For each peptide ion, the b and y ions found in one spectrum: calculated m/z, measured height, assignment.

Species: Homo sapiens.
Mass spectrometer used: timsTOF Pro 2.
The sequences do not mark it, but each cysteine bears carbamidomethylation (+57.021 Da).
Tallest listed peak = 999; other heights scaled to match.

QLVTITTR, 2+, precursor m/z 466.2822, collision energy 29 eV
242.150 / 604 (b2);
377.214 / 549 (y3);
490.298 / 263 (y4);
591.346 / 933 (y5);
690.414 / 856 (y6);
757.445 / 110 (b7);
803.499 / 999 (y7)

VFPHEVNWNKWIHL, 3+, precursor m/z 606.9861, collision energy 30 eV
269.161 / 999 (y2);
405.735 / 228 (y6++);
568.324 / 208 (y4);
610.298 / 554 (b5);
696.419 / 564 (y5);
719.357 / 119 (b11++);
738.381 / 772 (y11++);
786.907 / 218 (y12++);
860.441 / 317 (y13++);
996.541 / 119 (y7)

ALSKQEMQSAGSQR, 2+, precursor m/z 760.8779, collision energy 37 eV
400.255 / 466 (b4);
447.231 / 553 (y4);
518.268 / 301 (y5);
528.314 / 582 (b5);
605.300 / 223 (y6);
657.357 / 999 (b6);
733.359 / 194 (y7);
788.397 / 204 (b7);
864.399 / 310 (y8);
993.442 / 116 (y9);
1003.488 / 97 (b9);
1074.525 / 233 (b10);
1121.500 / 359 (y10);
1336.627 / 233 (y12)

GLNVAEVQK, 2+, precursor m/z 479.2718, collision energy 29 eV
285.156 / 999 (b3);
384.224 / 586 (b4);
455.261 / 480 (b5);
503.282 / 426 (y4);
574.320 / 786 (y5);
584.304 / 386 (b6);
673.388 / 706 (y6);
683.372 / 320 (b7);
787.431 / 306 (y7)

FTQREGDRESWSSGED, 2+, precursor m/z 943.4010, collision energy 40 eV
249.123 / 999 (b2);
494.173 / 131 (y5);
533.283 / 262 (b4);
662.326 / 369 (b5);
834.374 / 654 (b7);
1052.428 / 119 (y9)

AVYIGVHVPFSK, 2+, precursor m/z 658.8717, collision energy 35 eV
334.176 / 999 (b3);
381.213 / 425 (y3);
447.260 / 812 (b4);
478.266 / 986 (y4);
504.282 / 575 (b5);
577.334 / 312 (y5);
603.350 / 150 (b6);
714.393 / 612 (y6);
740.409 / 337 (b7);
870.483 / 350 (y8);
983.567 / 312 (y9);
1146.631 / 287 (y10)

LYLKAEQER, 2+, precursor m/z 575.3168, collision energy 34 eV
277.155 / 454 (b2);
432.220 / 381 (y3);
561.263 / 200 (y4);
589.371 / 381 (b5);
632.300 / 999 (y5);
760.395 / 672 (y6);
873.479 / 872 (y7);
1036.542 / 182 (y8)

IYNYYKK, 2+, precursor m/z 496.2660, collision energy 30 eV
275.208 / 240 (y2);
277.155 / 260 (b2);
438.271 / 999 (y3);
601.334 / 390 (y4);
715.377 / 669 (y5);
845.419 / 539 (b6);
878.441 / 509 (y6)

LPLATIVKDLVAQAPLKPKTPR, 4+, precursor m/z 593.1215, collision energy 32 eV
468.803 / 718 (y8++);
476.297 / 104 (b9++);
496.313 / 208 (b5);
504.322 / 853 (y9++);
598.367 / 999 (y5);
603.870 / 916 (y11++);
709.946 / 364 (y13++);
726.462 / 104 (y6);
831.507 / 458 (y15++);
839.546 / 333 (y7);
881.041 / 229 (y16++);
936.599 / 135 (y8);
951.587 / 250 (b9);
1007.636 / 312 (y9);
1023.625 / 552 (y19++);
1064.671 / 250 (b10);
1206.732 / 323 (y11)

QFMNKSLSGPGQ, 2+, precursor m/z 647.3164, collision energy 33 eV
301.151 / 692 (y3);
358.172 / 333 (y4);
407.175 / 922 (b3);
445.204 / 269 (y5);
558.288 / 768 (y6);
645.320 / 295 (y7);
649.313 / 922 (b5);
736.345 / 307 (b6);
773.415 / 999 (y8);
887.458 / 538 (y9);
936.461 / 679 (b8);
993.482 / 154 (b9);
1018.499 / 128 (y10)

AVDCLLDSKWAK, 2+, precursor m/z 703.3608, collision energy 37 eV
404.229 / 999 (y3);
559.254 / 410 (b5);
619.356 / 852 (y5);
672.339 / 819 (b6);
734.383 / 180 (y6);
847.467 / 770 (y7)

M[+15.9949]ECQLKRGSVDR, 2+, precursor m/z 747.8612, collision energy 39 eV
533.268 / 931 (y5);
962.455 / 237 (b7);
1218.637 / 999 (y10);
1320.604 / 186 (b11);
1347.680 / 440 (y11)

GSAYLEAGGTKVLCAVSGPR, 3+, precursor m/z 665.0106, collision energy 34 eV
272.172 / 344 (y2);
329.193 / 197 (y3);
379.161 / 180 (b4);
416.225 / 172 (y4);
430.226 / 90 (y8++);
492.245 / 434 (b5);
515.294 / 426 (y5);
543.808 / 360 (y10++);
586.331 / 450 (y6);
622.843 / 180 (y12++);
651.353 / 827 (y13++);
686.872 / 999 (y14++);
692.325 / 385 (b7);
746.361 / 999 (y7);
751.393 / 410 (y15++);
807.935 / 352 (y16++);
859.445 / 778 (y8);
889.467 / 360 (y17++);
924.985 / 369 (y18++);
958.514 / 532 (y9);
1086.609 / 188 (y10);
1134.579 / 82 (b12);
1187.656 / 262 (y11);
1244.678 / 229 (y12);
1301.699 / 188 (y13)

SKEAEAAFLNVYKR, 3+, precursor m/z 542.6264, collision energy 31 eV
466.277 / 627 (y3);
565.346 / 720 (y4);
616.294 / 674 (b6);
679.389 / 534 (y5);
687.331 / 627 (b7);
792.473 / 488 (y6);
1010.578 / 999 (y8)